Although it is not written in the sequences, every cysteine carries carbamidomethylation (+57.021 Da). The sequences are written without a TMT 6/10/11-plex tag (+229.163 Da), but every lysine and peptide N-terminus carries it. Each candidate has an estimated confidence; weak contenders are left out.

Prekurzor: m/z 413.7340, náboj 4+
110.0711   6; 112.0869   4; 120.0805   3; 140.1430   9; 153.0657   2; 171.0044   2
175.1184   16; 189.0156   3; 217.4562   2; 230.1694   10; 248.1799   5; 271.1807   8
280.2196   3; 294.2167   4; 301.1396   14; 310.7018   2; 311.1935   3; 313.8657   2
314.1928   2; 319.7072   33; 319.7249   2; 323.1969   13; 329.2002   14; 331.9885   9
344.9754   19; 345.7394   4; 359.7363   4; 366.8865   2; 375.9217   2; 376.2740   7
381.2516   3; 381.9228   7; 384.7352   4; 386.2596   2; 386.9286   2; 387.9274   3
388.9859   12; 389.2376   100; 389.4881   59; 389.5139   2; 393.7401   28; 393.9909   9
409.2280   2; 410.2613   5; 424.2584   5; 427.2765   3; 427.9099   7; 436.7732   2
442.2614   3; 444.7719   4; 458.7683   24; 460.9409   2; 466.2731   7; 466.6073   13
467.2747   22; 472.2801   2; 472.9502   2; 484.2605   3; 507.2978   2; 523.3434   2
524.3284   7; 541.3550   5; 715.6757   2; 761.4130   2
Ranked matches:
* KMES(ph)PPIRR | 0.99
Mods: phosphorylation on S4
Calculated monoisotopic mass: 1650.9046 Da
Precursor mass error: +1.4 ppm
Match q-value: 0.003
Species: Danio rerio
Measured neutral mass: 1650.907 Da
Peak labels:
110.0711   6 = ?; 112.0869   4 = imm(R-17); 120.0805   3 = ?; 140.1430   9 = ?; 153.0657   2 = ?; 171.0044   2 = ?
175.1184   16 = y1; 189.0156   3 = ?; 217.4562   2 = ?; 230.1694   10 = cleaved tag; 248.1799   5 = ?; 271.1807   8 = y4^2
280.2196   3 = ?; 294.2167   4 = b1^2; 301.1396   14 = ?; 310.7018   2 = ?; 311.1935   3 = y5-17^2; 313.8657   2 = ?
314.1928   2 = y2-17; 319.7072   33 = y5^2; 319.7249   2 = ?; 323.1969   13 = ?; 329.2002   14 = ?; 331.9885   9 = ?
344.9754   19 = ?; 345.7394   4 = ?; 359.7363   4 = b2^2; 366.8865   2 = ?; 375.9217   2 = ?; 376.2740   7 = ?
381.2516   3 = ?; 381.9228   7 = ?; 384.7352   4 = ?; 386.2596   2 = ?; 386.9286   2 = ?; 387.9274   3 = ?
388.9859   12 = ?; 389.2376   100 = parent-98^4; 389.4881   59 = parent-98^4 13C; 389.5139   2 = ?; 393.7401   28 = ?; 393.9909   9 = ?
409.2280   2 = parent-18^4; 410.2613   5 = ?; 424.2584   5 = b3^2; 427.2765   3 = y3-17; 427.9099   7 = ?; 436.7732   2 = ?
442.2614   3 = ?; 444.7719   4 = ?; 458.7683   24 = b4-98^2; 460.9409   2 = ?; 466.2731   7 = ?; 466.6073   13 = ?
467.2747   22 = ?; 472.2801   2 = ?; 472.9502   2 = ?; 484.2605   3 = y8-98^2; 507.2978   2 = b5-98^2; 523.3434   2 = y4-18
524.3284   7 = y4-17; 541.3550   5 = y4; 715.6757   2 = ?; 761.4130   2 = ?

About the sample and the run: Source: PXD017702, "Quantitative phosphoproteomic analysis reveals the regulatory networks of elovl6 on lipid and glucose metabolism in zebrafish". Species of origin: Danio rerio. Enzyme: trypsin. For these measurements the instrument was Q Exactive Plus and fragmentation was done by HCD.